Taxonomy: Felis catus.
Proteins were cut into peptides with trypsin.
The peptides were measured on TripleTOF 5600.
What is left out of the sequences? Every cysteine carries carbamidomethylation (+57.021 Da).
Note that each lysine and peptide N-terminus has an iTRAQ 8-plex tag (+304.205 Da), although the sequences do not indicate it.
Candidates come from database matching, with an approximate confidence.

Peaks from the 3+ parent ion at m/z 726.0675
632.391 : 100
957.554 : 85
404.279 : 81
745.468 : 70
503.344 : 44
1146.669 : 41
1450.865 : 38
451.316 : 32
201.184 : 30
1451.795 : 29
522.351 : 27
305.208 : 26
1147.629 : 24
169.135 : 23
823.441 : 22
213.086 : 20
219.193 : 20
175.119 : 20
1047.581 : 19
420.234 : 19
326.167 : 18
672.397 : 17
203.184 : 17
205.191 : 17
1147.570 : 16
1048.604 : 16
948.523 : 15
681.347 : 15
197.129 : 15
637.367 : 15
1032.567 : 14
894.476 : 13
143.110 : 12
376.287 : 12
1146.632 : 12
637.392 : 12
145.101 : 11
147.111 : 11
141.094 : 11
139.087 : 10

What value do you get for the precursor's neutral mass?
The expression (m/z − 1.00728) × 3 evaluates to 2175.181 Da.

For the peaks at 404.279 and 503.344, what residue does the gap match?
Between the peaks lies a gap of 99.065, matching valine (V), for which the residue mass is 99.068.

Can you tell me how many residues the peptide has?
The peptide is 15 residues long.

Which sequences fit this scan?
#1 VVEIPDPVEAGEDAK [99%]

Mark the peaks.
197.129 [int. PV], 213.086 [int. PD], 326.167 [int. IPD], 376.287 [a(1)], 404.279 [b(1)], 451.316 [y(1)], 503.344 [b(2)], 522.351 [y(2)], 632.391 [b(3)], 637.392 [y(3)], 745.468 [b(4)], 823.441 [y(5)], 894.476 [y(6)], 957.554 [b(6)]

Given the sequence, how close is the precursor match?
Referenced to the computed m/z of 726.0701, the error is -3.6 ppm.